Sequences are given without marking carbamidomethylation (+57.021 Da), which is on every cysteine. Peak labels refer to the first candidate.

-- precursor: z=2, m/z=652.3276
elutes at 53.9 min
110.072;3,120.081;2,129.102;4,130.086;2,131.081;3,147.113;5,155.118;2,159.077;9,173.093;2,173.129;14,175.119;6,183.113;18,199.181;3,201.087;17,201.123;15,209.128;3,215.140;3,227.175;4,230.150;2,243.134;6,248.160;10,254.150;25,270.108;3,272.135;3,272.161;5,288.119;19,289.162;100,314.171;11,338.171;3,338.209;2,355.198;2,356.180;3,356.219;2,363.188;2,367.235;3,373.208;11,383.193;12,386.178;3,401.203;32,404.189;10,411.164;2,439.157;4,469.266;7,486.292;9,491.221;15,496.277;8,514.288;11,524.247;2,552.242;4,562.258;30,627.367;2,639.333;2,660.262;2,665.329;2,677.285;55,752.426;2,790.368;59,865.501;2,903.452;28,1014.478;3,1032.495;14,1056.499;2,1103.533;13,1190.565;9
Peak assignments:
175.119: y1 +R
289.162: y2 +N
404.189: y3 +N(deam)
491.221: y4 +S
562.258: y5 +A
677.285: y6 +D
790.368: y7 +L
903.452: y8 +L
1032.495: y9 +E
1103.533: y10 +A
1190.565: y11 +S
201.123: b2 +LS
272.161: b3 +A
401.203: b4 +E
514.288: b5 +L
627.367: b6 +L
272.135: y2-NH3
386.178: y3-H2O
660.262: y6-NH3
1014.478: y9-H2O
183.113: b2-H2O
254.150: b3-H2O
383.193: b4-H2O
496.277: b5-H2O
173.129: a2
373.208: a4
486.292: a5
131.081: internal SA-CO
159.077: internal SA
173.093: internal AE-CO
199.181: internal LL-CO
201.087: internal AE
215.140: internal EL-CO
227.175: internal LL
243.134: internal EL
270.108: internal SAE-H2O
288.119: internal SAE
314.171: internal AEL
338.209: internal ELL-H2O
356.219: internal ELL
ID: LSAELLDASN(deam)NR
Reliability: 99%
Modified residues: deamidation on N10; Formula: C53H90N16O22; Theoretical neutral mass: 1302.6416 Da; Mass error: -0.7 ppm; Bonds covered: 11 of 11

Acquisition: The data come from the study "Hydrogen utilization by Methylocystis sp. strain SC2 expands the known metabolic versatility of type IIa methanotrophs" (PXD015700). The sample derives from Methylocystis hydrogenophila. Experimental condition: strain: SC2; material: cells. The proteins were cleaved with trypsin. Acquisition instrument: Q Exactive.